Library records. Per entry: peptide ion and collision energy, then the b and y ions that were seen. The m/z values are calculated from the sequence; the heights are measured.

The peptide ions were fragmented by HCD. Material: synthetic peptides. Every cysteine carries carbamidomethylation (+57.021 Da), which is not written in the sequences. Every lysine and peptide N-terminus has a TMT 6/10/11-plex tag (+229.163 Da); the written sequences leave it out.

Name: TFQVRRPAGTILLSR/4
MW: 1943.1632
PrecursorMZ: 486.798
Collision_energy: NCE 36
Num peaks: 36
175.119 59 y1
188.121 1 y3^2+
244.663 4 y4^2+
262.151 28 y2
301.205 2 y5^2+
331.218 10 b1
339.877 5 b6^3+
372.228 1 b7^3+
375.235 73 y3
395.907 1 b8^3+
414.914 6 b9^3+
431.261 4 b5^2+
446.949 3 y12^3+
448.596 13 b10^3+
464.285 3 y9^2+
478.286 17 b2
486.291 26 b11^3+
488.319 100 y4
509.311 6 b6^2+
523.986 35 b12^3+
538.658 4 y14^3+
542.335 5 y10^2+
561.680 19 b13^3+
590.691 19 b14^3+
601.403 20 y5
606.345 13 b3
621.867 2 b9^2+
672.391 5 b10^2+
702.451 6 y6
705.413 3 b4
728.933 10 b11^2+
759.472 8 y7
785.475 10 b12^2+
807.484 2 y14^2+
830.509 5 y8
927.562 8 y9

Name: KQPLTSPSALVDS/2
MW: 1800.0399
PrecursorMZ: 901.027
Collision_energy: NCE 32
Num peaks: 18
221.077 4 y2
320.145 2 y3
557.355 39 b6^2+
587.428 10 b1
605.882 1 b7^2+
649.398 51 b8^2+
684.916 100 b9^2+
688.351 4 y7
715.487 14 b2
741.458 61 b10^2+
790.992 15 b11^2+
848.506 18 b12^2+
925.624 5 b4
1026.671 6 b5
1113.703 8 b6
1297.788 1 b8
1368.825 2 b9
1481.909 1 b10

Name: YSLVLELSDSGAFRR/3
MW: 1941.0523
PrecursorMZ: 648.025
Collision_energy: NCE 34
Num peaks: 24
175.119 18 y1
303.677 3 y5^2+
347.193 100 y6^2+
393.234 4 b1
404.707 3 y7^2+
448.223 5 y8^2+
478.288 1 y3
480.266 4 b2
504.765 19 y9^2+
569.286 2 y10^2+
593.350 14 b3
606.347 3 y5
625.828 3 y11^2+
675.362 2 y12^2+
692.418 31 b4
731.904 2 y13^2+
775.420 5 y14^2+
805.502 13 b5
808.406 2 y7
884.478 9 b14^2+
934.545 16 b6
1008.522 1 y9
1047.629 2 b7
1249.688 7 b9

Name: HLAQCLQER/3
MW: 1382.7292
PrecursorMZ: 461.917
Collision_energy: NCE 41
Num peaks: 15
175.119 22 y1
184.118 9 b1^2+
240.660 7 b2^2+
276.179 4 b3^2+
304.162 6 y2
340.208 2 b4^2+
367.229 100 b1
432.220 14 y3
480.313 29 b2
545.304 15 y4
551.350 20 b3
679.409 4 b4
705.335 15 y5
833.393 6 y6
904.431 2 y7

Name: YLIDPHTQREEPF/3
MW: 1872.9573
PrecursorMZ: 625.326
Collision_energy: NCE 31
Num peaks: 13
166.086 1 y1
263.139 16 y2
393.234 5 b1
506.318 5 b2
522.249 16 y8^2+
570.775 66 y9^2+
677.325 1 y5
734.429 100 b4
805.384 3 y6
806.420 5 b11^2+
831.481 2 b5
906.432 21 y7
1043.490 2 y8

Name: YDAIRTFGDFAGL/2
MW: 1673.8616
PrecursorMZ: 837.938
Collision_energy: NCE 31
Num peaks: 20
132.102 2 y1
189.123 3 y2
260.160 2 y3
393.234 6 b1
475.269 2 b6^2+
508.260 23 b2
548.803 2 b7^2+
577.314 1 b8^2+
579.298 4 b3
634.827 100 b9^2+
692.382 5 b4
708.361 12 b10^2+
743.880 22 b11^2+
772.391 16 b12^2+
848.483 1 b5
983.495 2 y9
1096.579 2 y10
1167.616 11 y11
1268.647 2 b9
1282.643 3 y12

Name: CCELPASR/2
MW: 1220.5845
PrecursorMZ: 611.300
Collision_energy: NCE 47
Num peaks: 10
175.119 89 y1
262.151 9 y2
390.201 32 b1
430.241 37 y4
543.325 29 y5
550.232 38 b2
672.367 5 y6
679.274 100 b3
792.358 32 b4
832.398 9 y7